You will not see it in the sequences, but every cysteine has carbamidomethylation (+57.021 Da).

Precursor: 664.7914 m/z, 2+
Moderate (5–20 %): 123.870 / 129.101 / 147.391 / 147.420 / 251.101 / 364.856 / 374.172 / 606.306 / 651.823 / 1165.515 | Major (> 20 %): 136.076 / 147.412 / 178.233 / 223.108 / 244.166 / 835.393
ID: YSDQDNFSQPK
Posterior probability: 90%
PTMs: none; Calculated mass: 1327.5681 Da; Bond coverage: 4 of 10; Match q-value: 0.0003; Order not shown by the fragments: D3-Q4, D5-Q9, P10-K11
Fragment matches:
imm(Y): 136.076
y2: 244.166
a2: 223.108
y7: 835.393
y10: 1165.515
b2: 251.101
y1-H2O: 129.101

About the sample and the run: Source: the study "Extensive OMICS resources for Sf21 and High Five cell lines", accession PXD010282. Organisms in this study: Spodoptera frugiperda and Trichoplusia ni. Sample conditions: strain: High Five; material: cells; extract: tryptic peptides, high pH reversed-phase prefractionated; method: MaxQuant Andromeda peak list, HCD FTMS. Proteins were cut into peptides with trypsin. Peaks come from MaxQuant's processed lists, in which most multiply charged fragments are given as 1+.